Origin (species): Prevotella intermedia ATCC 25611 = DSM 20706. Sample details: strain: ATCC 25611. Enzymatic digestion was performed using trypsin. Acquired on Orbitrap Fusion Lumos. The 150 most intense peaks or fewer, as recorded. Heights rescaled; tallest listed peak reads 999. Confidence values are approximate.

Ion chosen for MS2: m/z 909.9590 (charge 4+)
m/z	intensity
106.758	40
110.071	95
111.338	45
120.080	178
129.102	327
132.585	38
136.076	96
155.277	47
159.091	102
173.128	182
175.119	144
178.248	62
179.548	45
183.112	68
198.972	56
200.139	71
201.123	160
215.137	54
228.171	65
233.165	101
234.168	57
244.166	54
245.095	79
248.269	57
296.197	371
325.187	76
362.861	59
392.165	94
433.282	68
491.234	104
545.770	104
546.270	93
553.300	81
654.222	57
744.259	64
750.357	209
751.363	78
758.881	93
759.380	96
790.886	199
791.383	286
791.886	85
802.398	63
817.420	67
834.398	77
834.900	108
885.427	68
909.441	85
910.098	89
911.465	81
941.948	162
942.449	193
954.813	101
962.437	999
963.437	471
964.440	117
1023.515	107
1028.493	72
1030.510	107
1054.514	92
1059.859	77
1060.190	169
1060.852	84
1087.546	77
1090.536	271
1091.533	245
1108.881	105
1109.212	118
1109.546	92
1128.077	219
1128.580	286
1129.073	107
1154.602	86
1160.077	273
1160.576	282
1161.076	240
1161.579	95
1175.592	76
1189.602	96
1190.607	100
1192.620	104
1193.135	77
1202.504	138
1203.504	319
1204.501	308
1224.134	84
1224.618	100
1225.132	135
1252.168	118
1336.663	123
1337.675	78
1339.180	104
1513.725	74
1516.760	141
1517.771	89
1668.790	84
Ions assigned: y1 175.119, y6 750.357, y8 962.437, y9 1090.536, y9²⁺ 545.770, y10 1189.602, y11 1336.663, y13²⁺ 790.886, y14²⁺ 834.398, y20²⁺ 1160.077, y21²⁺ 1224.134, y26³⁺ 1030.510, b2 201.123, b21²⁺ 1224.618, y13-CH4SO 1516.760, y13-CH4SO²⁺ 758.881, y14-CH4SO²⁺ 802.398, y20-CH4SO²⁺ 1128.077, b2-H2O 183.112, b3-H2O 296.197, a2 173.128, int(VK) 228.171, int(PM[Oxidation]) 245.095, int(PLN) 325.187, int(PM[Oxidation]F) 392.165, int(PM[Oxidation]FV) 491.234, int(PLNID) 553.300, Imm-F 120.080, Imm-W 159.091, y9²⁺ iso1 546.270, y6 iso1 751.363, y13-CH4SO²⁺ iso1 759.380, y13²⁺ iso1 791.383, y13²⁺ iso2 791.886, y14²⁺ iso1 834.900, y8 iso1 963.437, y8 iso2 964.440, y9 iso1 1091.533, y20-CH4SO²⁺ iso1 1128.580, y20-CH4SO²⁺ iso2 1129.073, y20²⁺ iso1 1160.576, y20²⁺ iso2 1161.076, y20²⁺ iso3 1161.579, y10 iso1 1190.607, y11 iso1 1337.675, y13-CH4SO iso1 1517.771
Possible sequences: {"LSLFSNNWEVKPLNIDVSPM[Oxidation]FVKPDTMSQQR": 0.90}
Elemental formula: C162H254N42O49S2
Calculated monoisotopic mass: 3635.8116 Da
Precursor mass error: -1.3 ppm
Bond coverage: 12 of 30
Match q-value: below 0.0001